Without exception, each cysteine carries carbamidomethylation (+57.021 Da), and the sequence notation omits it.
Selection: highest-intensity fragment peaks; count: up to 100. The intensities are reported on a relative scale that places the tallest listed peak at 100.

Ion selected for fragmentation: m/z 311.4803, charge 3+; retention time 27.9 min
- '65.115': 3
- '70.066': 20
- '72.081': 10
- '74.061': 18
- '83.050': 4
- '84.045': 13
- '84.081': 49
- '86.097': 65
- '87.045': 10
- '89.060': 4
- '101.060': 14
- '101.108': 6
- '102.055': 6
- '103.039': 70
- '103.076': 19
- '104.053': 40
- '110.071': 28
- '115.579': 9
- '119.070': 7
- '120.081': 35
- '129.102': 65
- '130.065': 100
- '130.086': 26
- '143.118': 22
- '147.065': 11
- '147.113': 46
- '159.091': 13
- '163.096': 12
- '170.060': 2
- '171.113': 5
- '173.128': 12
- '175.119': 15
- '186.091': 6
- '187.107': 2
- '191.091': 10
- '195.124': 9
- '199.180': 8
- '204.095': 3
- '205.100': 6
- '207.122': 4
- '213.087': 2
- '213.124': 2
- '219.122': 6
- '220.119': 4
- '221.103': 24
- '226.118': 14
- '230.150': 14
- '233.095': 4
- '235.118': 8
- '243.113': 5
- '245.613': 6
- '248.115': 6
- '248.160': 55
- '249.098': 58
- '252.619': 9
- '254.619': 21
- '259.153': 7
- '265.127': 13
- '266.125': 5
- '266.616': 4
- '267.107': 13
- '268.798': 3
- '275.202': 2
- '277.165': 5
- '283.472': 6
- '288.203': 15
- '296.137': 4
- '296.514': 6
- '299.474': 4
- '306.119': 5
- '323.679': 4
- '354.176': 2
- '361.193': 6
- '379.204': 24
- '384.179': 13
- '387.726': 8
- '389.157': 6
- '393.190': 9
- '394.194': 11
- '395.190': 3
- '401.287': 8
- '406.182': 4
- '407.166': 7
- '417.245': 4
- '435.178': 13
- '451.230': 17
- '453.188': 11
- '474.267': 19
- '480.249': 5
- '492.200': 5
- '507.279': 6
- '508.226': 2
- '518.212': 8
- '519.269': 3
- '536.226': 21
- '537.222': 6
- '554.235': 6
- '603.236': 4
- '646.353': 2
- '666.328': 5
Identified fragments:
74.06 → y1^2
84.08 → K-17 immonium
101.11 → K immonium
102.06 → a1
104.05 → M immonium
110.07 → H immonium
115.58 → y2-18^2
129.10 → y1-18
130.09 → y1-17
147.11 → y1
159.09 → W immonium
230.15 → y2-18
248.16 → y2
249.10 → b2-18
267.11 → b2
361.19 → y3-18
379.20 → y3
393.19 → y6-18^2
435.18 → b3-18
453.19 → b3
480.25 → y4
536.23 → b4-18
554.24 → b4
666.33 → y5
Possible peptides:
- Q(+0.98)HWTMTK: 0.99
Modifications: deamidation on Q1
Calculated monoisotopic mass: 931.4222 Da
Share of listed intensity explained: 40%
Bonds covered: 5 of 6
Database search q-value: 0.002
Protein: Transcription intermediary factor 1-beta (TRIM28, Q13263)
Position in protein: 331-337

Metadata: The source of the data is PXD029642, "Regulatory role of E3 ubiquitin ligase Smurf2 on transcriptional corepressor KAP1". The sample was prepared from Homo sapiens. Sample conditions: strain: HEK293T; material: cells; genotype: FLAG-KAP1 overexpression. The proteins were cleaved with trypsin. Data were collected with HCD fragmentation on Q Exactive.